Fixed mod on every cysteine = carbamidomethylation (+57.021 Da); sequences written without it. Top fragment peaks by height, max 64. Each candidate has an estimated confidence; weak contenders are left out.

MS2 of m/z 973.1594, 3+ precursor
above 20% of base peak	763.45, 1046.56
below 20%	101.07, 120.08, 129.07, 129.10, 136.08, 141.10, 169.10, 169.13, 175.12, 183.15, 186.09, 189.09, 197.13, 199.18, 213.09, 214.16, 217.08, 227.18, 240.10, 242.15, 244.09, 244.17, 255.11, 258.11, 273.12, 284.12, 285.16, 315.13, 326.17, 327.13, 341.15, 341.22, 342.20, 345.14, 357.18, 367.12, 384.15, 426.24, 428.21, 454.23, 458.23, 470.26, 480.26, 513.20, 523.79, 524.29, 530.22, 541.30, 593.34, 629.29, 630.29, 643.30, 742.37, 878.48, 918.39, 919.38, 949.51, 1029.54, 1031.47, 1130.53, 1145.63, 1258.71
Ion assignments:
- 175.12: y1 +R
- 480.26: y4 +YAA
- 593.34: y5 +L
- 763.45: y7 +GI
- 878.48: y8 +D
- 949.51: y9 +A
- 1046.56: y10 +P
- 523.79: y10^2+
- 1145.63: y11 +V
- 1258.71: y12 +L
- 227.18: b2 +LL
- 342.20: b3 +D
- 470.26: b4 +Q
- 541.30: b5 +A
- 918.39: b8 +GCC
- 1031.47: b9 +I
- 1130.53: b10 +V
- 1029.54: y10-17
- 199.18: a2
- 129.07: AG internal
- 141.10: PA-28 internal
- 169.10: PA internal
- 169.13: VP-28 internal
- 186.09: GQ internal
- 189.09: SE-28 internal
- 197.13: VP internal
- 214.16: QL-28 internal
- 217.08: SE internal
- 240.10: EQ-18 internal
- 242.15: QL internal
- 244.09: DQ internal
- 255.11: GQS-18 internal
- 258.11: EQ internal
- 273.12: GQS internal
- 284.12: PAD internal
- 285.16: VGQ internal
- 315.13: DQA internal
- 327.13: QSE-18 internal
- 341.15: PADG internal
- 341.22: QLV internal
- 345.14: QSE internal
- 357.18: LDQ internal
- 428.21: LDQA internal
- 454.23: PADGI internal
- 458.23: SEQL internal
- 101.07: imm Q
- 136.08: imm Y
- 524.29: y10^2+ isotope
Top hit: LLDQAGCCIVGQSEQLVPADGILYAAR
Estimated confidence: 0.99
Elemental formula: C125H205N35O41S2
Theoretical neutral mass: 2916.4474 Da
Error: +3.1 ppm
Source protein: Thymidine phosphorylase (TYMP, P19971)
Location: 176-202
Protein's organism: Homo sapiens
Precursor neutral mass: 2916.456 Da

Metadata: The origin of the sample is Homo sapiens. Sample details: material: primary macrophages; treatment: uninfected; time: 6 h; extract: phosphopeptide enrichment (iron affinity); method: Q Exactive positive DDA top10 HCD, 110 min gradient. The data were collected using HCD fragmentation.